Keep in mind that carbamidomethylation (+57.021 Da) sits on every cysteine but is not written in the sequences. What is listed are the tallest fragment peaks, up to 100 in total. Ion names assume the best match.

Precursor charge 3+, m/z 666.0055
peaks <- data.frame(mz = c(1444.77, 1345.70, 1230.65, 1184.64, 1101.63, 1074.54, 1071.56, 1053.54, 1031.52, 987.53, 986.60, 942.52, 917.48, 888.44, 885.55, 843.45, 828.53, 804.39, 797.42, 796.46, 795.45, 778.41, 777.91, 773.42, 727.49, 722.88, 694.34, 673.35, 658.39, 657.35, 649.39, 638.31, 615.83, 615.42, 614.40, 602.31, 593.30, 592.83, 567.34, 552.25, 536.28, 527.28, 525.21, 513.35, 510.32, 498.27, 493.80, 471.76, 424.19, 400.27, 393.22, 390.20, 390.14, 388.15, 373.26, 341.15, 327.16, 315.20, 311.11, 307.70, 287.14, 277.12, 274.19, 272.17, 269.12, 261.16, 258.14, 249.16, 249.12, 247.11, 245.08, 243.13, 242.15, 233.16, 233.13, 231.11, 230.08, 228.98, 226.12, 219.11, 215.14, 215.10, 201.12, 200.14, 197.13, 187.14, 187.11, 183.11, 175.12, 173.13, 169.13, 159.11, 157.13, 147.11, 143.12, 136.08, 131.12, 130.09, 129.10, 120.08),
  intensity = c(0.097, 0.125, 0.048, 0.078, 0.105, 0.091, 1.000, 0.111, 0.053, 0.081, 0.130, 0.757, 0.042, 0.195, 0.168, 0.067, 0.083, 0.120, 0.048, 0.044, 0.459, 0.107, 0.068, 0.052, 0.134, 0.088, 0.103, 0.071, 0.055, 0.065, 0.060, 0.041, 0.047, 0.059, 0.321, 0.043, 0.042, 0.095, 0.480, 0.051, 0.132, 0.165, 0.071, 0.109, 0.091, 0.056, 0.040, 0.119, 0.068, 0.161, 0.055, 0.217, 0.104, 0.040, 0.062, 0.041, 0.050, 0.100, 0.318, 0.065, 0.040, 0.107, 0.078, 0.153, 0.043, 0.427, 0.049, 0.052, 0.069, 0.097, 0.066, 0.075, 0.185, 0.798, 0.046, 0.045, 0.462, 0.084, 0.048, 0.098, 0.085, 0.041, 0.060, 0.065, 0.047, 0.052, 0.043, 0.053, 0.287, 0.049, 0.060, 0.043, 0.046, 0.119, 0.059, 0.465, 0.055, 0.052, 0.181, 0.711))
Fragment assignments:
* 175.12 = y1+ +R
* 272.17 = y2+ +P
* 400.27 = y3+ +K
* 513.35 = y4+ +I
* 614.40 = y5+ +T
* 307.70 = y5++
* 727.49 = y6+ +I
* 828.53 = y7+ +T
* 885.55 = y8+ +G
* 986.60 = y9+ +T
* 493.80 = y9++
* 1101.63 = y10+ +D
* 1230.65 = y11+ +E
* 615.83 = y11++
* 1345.70 = y12+ +D
* 673.35 = y12++
* 1444.77 = y13+ +V
* 722.88 = y13++
* 843.45 = y15++ +LQ
* 311.11 = b2+ +YM(+15.99)
* 424.19 = b3+ +L
* 552.25 = b4+ +Q
* 777.91 = y14-H2O++
* 778.41 = y14-NH3++
* 247.11 = b2-CH4SO+
* 136.08 = imm Y
Possible identities: {"YM(+15.99)LQVDEDTGTITIKPR": "99%"}
PTMs: oxidation on M2; Chemical formula: C86H142N22O30S; Calculated monoisotopic mass: 1994.9983 Da; Share of listed intensity explained: 26%; Bonds covered: 15 of 16; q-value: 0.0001; Neutral mass: 1994.995 Da; Residues the ladder does not order: Y1-M2

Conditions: Experimental condition: organism: Metallosphaera javensis; material: whole cells; treatment: none (host monoculture). Proteins were digested with trypsin. Instrument and fragmentation method: Orbitrap Exploris 480, HCD.